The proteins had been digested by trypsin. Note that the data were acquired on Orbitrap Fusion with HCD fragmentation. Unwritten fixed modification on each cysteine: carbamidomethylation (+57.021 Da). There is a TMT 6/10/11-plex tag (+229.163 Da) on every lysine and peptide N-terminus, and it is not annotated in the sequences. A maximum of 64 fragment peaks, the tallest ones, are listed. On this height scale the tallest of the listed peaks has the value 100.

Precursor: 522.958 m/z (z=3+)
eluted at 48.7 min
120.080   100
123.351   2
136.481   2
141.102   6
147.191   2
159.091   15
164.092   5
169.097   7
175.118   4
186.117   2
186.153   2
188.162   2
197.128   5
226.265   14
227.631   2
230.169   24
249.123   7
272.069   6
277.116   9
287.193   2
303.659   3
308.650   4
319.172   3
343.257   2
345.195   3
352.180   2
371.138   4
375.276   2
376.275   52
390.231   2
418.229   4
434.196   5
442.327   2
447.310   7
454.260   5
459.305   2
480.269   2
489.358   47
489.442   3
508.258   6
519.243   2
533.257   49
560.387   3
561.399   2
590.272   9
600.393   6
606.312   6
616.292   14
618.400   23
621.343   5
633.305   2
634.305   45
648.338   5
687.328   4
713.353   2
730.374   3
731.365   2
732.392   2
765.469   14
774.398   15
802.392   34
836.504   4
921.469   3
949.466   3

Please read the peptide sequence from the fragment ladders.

The precursor has m/z 522.958 and charge 3+, which gives a neutral mass of 1565.852 Da.

Start at 19.018 (water plus a proton) and follow the y series from the C-terminus:
y1 376.275: +357.257 = K(+229.16)
y2 489.358: +113.083 = L/I
y3 618.400: +129.042 = E
y4 765.469: +147.069 = F
y5 836.504: +71.035 = A
Delta (MH+ - last y): 730.36 = an unread stretch

The b series is read from the N-terminus and starts from a proton (1.007):
b1 287.193: +286.186 = G with the terminal +229.16
b2 418.229: +131.036 = M
b3 533.257: +115.028 = D
b4 634.305: +101.048 = T
b6 802.392: +168.087 = perhaps A + P (order unknown)
b7 949.466: +147.074 = F
The last b ion falls 599.38 short of MH+ minus water, which corresponds to an unread stretch

Joining the ladders at b 634.305 and y 836.504: 97.06 = P

Peptide match GMDTPAFELK; calc. mass 1565.853 Da. The mass differences alone cannot distinguish L from I.

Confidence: almost certain, 99%
Assigned peaks: Imm-F (120.080) | y1 (376.275) | b3 (533.257) | y2 (489.358) | b4 (634.305) | b6 (802.392) | whole tag (230.169) | y3 (618.400) | a6 (774.398) | y4 (765.469) | b4-18 (616.292) | internal FE (277.116) | internal PA (169.097) | internal FE-28 (249.123) | y3-18 (600.393) | a4 (606.312) | internal PA-28 (141.102) | b2 (418.229) | y5 (836.504) | a7 (921.469) | b7 (949.466) | b1 (287.193) | b5-18 (713.353)